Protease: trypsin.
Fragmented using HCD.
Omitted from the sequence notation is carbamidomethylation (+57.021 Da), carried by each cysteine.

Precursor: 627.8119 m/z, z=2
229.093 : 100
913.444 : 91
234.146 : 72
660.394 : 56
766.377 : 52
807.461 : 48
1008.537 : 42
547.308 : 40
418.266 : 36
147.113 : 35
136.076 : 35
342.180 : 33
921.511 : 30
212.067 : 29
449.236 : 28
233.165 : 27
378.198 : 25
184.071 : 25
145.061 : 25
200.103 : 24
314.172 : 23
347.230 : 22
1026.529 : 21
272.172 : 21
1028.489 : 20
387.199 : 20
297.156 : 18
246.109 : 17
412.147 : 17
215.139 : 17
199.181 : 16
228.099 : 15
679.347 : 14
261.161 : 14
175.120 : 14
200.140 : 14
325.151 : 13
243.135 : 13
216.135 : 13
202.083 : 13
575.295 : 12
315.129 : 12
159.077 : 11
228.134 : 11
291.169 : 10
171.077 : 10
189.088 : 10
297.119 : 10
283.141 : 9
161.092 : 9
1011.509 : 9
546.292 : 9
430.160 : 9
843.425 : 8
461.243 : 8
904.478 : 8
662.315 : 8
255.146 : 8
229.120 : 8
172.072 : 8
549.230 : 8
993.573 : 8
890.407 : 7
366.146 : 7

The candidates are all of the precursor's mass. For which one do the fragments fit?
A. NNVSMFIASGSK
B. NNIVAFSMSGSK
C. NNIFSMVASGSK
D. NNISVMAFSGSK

Chosen: C (NNIFSMVASGSK). The b and y ion matches total 7 for A, 8 for B, 11 for C and 8 for D.

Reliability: high, 99%
Peak identities: int(SG) = 145.061, y1 = 147.113, int(AS) = 159.077, int(NI-CO) = 200.140, b2-NH3 = 212.067, y2-H2O = 216.135, int(NI) = 228.134, b2 = 229.093, int(IF-CO) = 233.165, y2 = 234.146, int(IF) = 261.161, y3 = 291.169, b3-NH3 = 325.151, b3 = 342.180, int(FSM) = 366.146, y4 = 378.198, y5 = 449.236, y7-NH3 = 662.315, y7 = 679.347, y8 = 766.377, y9 = 913.444, y10 = 1026.529